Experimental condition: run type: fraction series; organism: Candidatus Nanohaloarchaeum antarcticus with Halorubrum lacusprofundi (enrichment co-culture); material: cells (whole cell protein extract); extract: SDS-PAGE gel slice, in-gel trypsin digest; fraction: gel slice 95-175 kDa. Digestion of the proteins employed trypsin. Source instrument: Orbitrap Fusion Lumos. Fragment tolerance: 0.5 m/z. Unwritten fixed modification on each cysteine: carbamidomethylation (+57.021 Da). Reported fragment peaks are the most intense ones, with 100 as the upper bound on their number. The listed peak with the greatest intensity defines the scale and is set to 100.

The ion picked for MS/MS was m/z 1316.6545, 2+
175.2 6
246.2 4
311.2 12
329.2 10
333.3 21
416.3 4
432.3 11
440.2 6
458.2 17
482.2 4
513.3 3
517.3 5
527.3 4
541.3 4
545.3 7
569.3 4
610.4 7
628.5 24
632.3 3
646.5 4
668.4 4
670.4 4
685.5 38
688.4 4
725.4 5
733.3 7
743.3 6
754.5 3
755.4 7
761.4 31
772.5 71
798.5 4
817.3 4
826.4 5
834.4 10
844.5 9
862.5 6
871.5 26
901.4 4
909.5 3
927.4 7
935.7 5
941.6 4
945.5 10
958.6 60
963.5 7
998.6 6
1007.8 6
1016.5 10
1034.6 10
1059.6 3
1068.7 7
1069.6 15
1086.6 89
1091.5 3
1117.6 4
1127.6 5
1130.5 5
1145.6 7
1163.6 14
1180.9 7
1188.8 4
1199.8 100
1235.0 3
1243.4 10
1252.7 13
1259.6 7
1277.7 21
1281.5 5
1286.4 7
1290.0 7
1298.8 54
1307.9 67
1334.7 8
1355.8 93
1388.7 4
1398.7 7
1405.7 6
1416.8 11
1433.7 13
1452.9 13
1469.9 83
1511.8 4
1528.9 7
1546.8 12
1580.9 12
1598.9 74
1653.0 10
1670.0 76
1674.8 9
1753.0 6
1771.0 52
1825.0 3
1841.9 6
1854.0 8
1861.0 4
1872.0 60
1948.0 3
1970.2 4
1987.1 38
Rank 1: (ac)-SKAESTDTTAENGVIQSVSGPVVSAR (85%) / SK(ac)AESTDTTAENGVIQSVSGPVVSAR (15%)
Mods: acetylation on the N-terminus
Chemical formula: C108H182N32O44
Mass error: -1.6 ppm
Matched intensity: 89%
Bonds covered: 22 of 25
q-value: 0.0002
Observed mass: 2631.294 Da
Order taken from the database: S1-A3, P21-V22
Peak assignments for the first candidate: {"175.2": "y1", "246.2": "y2", "311.2": "b3-H2O", "329.2": "b3", "333.3": "y3", "432.3": "y4", "440.2": "b4-H2O", "458.2": "b4", "513.3": "y5-H2O", "517.3": "a5", "527.3": "b5-H2O", "545.3": "b5", "610.4": "y6-H2O", "628.5": "y6", "685.5": "y7", "733.3": "a7", "743.3": "b7-H2O", "754.5": "y8-H2O", "761.4": "b7", "772.5": "y8", "834.4": "a8", "844.5": "b8-H2O", "862.5": "b8", "871.5": "y9", "941.6": "y10-NH3", "945.5": "b9-H2O", "958.6": "y10", "963.5": "b9", "1016.5": "b10-H2O", "1034.6": "b10", "1068.7": "y11-H2O", "1069.6": "y11-NH3", "1086.6": "y11", "1145.6": "b11-H2O", "1163.6": "b11", "1199.8": "y12", "1243.4": "y25-H2O 2+", "1259.6": "b12-H2O", "1277.7": "b12", "1298.8": "y13", "1307.9": "p-H2O 2+", "1334.7": "b13", "1355.8": "y14", "1405.7": "a14", "1416.8": "b14-NH3", "1433.7": "b14", "1452.9": "y15-NH3", "1469.9": "y15", "1528.9": "b15-H2O", "1546.8": "b15", "1580.9": "y16-H2O", "1598.9": "y16", "1653.0": "y17-NH3", "1670.0": "y17", "1674.8": "b16", "1753.0": "y18-H2O", "1771.0": "y18", "1854.0": "y19-H2O", "1861.0": "b18", "1872.0": "y19", "1948.0": "b19", "1987.1": "y20"}